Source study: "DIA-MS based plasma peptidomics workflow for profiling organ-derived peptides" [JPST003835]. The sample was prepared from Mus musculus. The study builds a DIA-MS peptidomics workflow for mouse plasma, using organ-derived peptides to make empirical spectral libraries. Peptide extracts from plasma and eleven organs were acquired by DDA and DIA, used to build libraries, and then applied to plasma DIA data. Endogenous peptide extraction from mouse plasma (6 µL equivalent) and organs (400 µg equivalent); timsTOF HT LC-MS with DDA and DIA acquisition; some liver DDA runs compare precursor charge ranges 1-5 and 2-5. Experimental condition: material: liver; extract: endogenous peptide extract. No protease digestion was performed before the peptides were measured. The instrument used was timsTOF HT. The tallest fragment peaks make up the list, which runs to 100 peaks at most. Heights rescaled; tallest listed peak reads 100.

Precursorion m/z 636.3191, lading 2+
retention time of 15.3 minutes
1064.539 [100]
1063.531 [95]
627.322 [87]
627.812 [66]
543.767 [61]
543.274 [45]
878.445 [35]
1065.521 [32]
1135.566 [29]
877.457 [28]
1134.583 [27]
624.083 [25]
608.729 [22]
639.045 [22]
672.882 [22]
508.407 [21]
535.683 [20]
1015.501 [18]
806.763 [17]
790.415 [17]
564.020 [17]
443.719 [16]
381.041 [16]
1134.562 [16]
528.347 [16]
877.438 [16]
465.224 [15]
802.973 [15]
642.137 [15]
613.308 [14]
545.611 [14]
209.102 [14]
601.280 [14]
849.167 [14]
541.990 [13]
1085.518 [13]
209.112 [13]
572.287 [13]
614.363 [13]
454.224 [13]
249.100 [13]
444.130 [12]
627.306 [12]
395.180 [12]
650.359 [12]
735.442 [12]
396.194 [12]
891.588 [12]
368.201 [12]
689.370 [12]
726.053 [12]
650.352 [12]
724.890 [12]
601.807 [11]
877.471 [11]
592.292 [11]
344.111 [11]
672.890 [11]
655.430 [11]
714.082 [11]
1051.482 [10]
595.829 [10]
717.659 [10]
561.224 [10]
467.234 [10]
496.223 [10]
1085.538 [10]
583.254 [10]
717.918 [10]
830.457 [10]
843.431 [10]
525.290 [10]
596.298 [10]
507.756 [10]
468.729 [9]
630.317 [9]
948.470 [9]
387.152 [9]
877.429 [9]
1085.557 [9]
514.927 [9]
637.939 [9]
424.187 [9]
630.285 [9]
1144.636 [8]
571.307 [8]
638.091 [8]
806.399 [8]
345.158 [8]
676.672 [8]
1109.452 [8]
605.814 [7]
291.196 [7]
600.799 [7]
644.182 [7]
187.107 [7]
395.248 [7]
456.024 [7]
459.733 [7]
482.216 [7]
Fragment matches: 187.11 -> y2 +PA; 689.37 -> y6; 790.42 -> y7 +T; 877.46 -> y8 +S; 1063.53 -> y9 +W; 1134.56 -> y10 +A; 209.10 -> b2 +HA; 395.18 -> b3 +W; 482.22 -> b4 +S; 583.25 -> b5 +T; 443.72 -> b7^2 +FR; 507.76 -> b8^2 +Q; 1085.52 -> b9 +A; 543.27 -> b9^2; 627.31 -> parent-H2O^2; 627.81 -> parent-NH3^2; 1064.54 -> y9 13C
Peptide call: HAWSTFRQAPA (confidence 99%)
PTMs: none; Formula: C58H82N18O15; Precursor mass error: +2.3 ppm; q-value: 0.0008